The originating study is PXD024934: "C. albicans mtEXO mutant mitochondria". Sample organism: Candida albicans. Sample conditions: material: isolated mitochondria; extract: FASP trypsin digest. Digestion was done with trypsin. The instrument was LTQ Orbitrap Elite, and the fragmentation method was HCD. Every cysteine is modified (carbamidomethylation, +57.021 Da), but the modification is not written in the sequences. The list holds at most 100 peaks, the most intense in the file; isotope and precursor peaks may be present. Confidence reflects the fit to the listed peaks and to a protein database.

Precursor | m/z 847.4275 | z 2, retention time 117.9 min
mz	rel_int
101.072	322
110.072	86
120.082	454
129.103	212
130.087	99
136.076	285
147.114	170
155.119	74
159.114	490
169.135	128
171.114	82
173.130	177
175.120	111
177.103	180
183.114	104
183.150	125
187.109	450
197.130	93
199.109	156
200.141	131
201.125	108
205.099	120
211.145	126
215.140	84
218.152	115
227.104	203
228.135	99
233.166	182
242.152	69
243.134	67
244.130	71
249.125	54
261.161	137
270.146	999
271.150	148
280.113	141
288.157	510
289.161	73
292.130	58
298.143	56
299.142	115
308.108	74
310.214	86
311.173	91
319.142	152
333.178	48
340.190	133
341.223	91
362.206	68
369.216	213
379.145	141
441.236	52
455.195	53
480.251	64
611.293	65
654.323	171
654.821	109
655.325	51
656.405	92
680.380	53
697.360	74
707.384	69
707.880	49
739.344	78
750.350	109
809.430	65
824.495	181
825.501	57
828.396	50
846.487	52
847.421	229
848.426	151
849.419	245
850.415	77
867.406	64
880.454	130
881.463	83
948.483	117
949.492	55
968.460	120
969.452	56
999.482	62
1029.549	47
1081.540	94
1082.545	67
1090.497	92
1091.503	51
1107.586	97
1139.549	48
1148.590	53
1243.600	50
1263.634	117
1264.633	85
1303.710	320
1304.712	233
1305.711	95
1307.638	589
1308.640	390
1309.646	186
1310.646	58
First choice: SVTVPELTQQMFDAK
ID confidence: 99%
Lower-ranked matches: none close
Monoisotopic mass: 1692.8393 Da
Share of listed intensity explained: 49%
Cleavages seen: 12 of 14
Source protein: Tubulin beta chain (TUB2, P10875)
Location: 283-297
Protein's organism: Candida albicans
Observed mass: 1692.840 Da
Residues the ladder does not order: S1-V2, P5-E6
Annotation: y1 at 147.114 | y2 at 218.152 | y3 at 333.178 | y4 at 480.251 | y5 at 611.293 | y6 at 739.344 | y7 at 867.406 | y8 at 968.460 | y9 at 1081.540 | y11 at 1307.638 | y11++ at 654.323 | b2 at 187.109 | b3 at 288.157 | y1-H2O at 129.103 | y1-NH3 at 130.087 | y2-H2O at 200.141 | y2-NH3 at 201.125 | b3-H2O at 270.146 | b4-H2O at 369.216 | a2 at 159.114 | int(PEL) at 340.190 | int(PELT) at 441.236 | int(PELTQQ) at 697.360 | Imm-Q at 101.072 | Imm-F at 120.082 | b3-H2O isotope at 271.150 | b3 isotope at 289.161 | y11++ isotope at 654.821 | y11++ 2nd isotope at 655.325 | y9 isotope at 1082.545 | y11 isotope at 1308.640 | y11 2nd isotope at 1309.646 | y11 3rd isotope at 1310.646